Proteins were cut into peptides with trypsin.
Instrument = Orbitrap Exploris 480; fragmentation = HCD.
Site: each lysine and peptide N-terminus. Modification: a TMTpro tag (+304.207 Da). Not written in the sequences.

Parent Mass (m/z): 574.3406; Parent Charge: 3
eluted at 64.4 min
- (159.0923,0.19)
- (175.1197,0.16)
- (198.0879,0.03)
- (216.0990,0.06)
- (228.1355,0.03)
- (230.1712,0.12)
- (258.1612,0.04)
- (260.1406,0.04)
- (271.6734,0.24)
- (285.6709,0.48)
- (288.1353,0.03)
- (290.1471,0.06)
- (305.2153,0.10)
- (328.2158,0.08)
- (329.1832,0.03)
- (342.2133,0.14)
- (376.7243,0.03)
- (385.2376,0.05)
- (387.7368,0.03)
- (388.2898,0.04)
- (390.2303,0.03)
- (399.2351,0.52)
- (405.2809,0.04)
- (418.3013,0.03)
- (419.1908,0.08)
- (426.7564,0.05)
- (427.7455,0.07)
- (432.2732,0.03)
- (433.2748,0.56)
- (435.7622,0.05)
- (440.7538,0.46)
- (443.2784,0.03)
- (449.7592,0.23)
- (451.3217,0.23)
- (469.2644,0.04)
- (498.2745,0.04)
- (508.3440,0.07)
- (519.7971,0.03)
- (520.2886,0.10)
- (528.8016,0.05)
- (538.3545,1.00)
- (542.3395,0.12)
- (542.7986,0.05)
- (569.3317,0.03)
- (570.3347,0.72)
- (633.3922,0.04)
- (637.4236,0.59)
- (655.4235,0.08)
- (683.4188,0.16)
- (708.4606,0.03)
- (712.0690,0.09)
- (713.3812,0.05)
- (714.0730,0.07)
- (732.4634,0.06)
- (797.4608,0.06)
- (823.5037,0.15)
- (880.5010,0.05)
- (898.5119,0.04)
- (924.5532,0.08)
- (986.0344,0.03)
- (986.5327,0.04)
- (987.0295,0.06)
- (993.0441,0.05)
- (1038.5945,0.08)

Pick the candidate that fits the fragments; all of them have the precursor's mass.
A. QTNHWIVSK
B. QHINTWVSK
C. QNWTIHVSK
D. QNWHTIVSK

Option B. Per candidate, the matched b and y ions number 5 for A, 17 for B, 6 for C and 5 for D.

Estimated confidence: confident
Fragment annotation: 451.32 (y1) | 538.35 (y2) | 637.42 (y3) | 823.50 (y4) | 924.55 (y5) | 1038.59 (y6) | 519.80 (y6(2+)) | 433.27 (b1) | 570.33 (b2) | 285.67 (b2(2+)) | 683.42 (b3) | 342.21 (b3(2+)) | 797.46 (b4) | 399.24 (b4(2+)) | 898.51 (b5) | 449.76 (b5(2+)) | 542.80 (b6(2+)) | 390.23 (b4-H2O(2+)) | 880.50 (b5-H2O) | 440.75 (b5-H2O(2+)) | 405.28 (a1) | 542.34 (a2) | 655.42 (a3) | 198.09 (int(NT-H2O)) | 216.10 (int(NT)) | 228.14 (int(IN)) | 260.14 (int(TW-CO)) | 288.14 (int(TW)) | 329.18 (int(INT)) | 159.09 (W immonium) | 305.22 (cleaved tag)